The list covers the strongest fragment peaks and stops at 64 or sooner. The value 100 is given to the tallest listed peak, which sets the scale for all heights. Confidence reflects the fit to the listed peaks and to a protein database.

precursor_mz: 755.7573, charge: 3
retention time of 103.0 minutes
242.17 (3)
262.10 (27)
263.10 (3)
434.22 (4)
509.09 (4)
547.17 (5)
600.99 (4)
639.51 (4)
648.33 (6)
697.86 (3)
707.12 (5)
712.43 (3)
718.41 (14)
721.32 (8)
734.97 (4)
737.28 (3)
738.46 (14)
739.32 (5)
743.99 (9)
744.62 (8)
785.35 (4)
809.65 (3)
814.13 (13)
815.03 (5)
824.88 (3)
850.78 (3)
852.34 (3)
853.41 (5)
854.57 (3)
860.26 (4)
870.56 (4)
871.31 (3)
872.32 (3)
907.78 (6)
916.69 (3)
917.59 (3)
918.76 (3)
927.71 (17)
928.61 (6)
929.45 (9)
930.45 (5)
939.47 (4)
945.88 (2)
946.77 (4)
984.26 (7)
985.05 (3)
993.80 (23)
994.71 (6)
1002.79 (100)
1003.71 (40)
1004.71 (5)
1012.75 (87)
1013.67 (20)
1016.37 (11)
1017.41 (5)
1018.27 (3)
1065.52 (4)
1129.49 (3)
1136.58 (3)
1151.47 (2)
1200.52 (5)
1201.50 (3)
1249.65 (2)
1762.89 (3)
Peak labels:
262.10 y2 +SR
434.22 y4 +GD
547.17 y5 +I
648.33 y6 +T
785.35 y7 +H
872.32 y8 +S
929.45 y9 +G
1016.37 y10 +S
1129.49 y11 +L
1200.52 y12 +A
600.99 y12²⁺
707.12 y14²⁺ +LV
814.13 y16²⁺ +VD
870.56 y17²⁺ +I
927.71 y18²⁺ +N
984.26 y19²⁺ +L
1012.75 y20²⁺ +G
718.41 y21³⁺ +K
242.17 b2 +LK
639.51 b6
738.46 b7 +V
853.41 b8 +D
1065.52 b10 +LV
1136.58 b11 +A
1249.65 b12 +L
809.65 b16²⁺
916.69 b18²⁺ +TI
1002.79 b20²⁺ +GD
993.80 b20-H2O²⁺
739.32 b7 M+1
854.57 b8 M+1
930.45 y9 M+1
1017.41 y10 M+1
1201.50 y12 M+1
Ranked matches: {"LKGLNIVDLVALSGSHTIGDSR": 0.99}
Mods: none
Chemical formula: C98H169N29O32
Calculated monoisotopic mass: 2264.2488 Da
Error: +0.5 ppm
Intensity explained: 70%
Bonds covered: 18 of 21
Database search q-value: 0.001
Observed mass: 2264.250 Da
Stretches of unproven order: L9-V10, G19-D20, S21-R22

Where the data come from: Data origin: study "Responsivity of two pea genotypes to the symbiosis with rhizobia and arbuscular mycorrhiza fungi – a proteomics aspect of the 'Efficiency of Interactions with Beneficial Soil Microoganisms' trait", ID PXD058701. Sample source (organism): Lathyrus oleraceus. Sample details: strain: k-8274 (cv. Vendevil, highly responsive); material: root; treatment: Rhizobium leguminosarum bv. viciae RCAM 1026 + arbuscular mycorrhizal fungi; time: 4 weeks growth; medium: non-sterile soil. Proteolysis: trypsin. Which instrument and fragmentation? LTQ Orbitrap and CID. Fragments were measured at unit resolution, so match them within 0.5 m/z.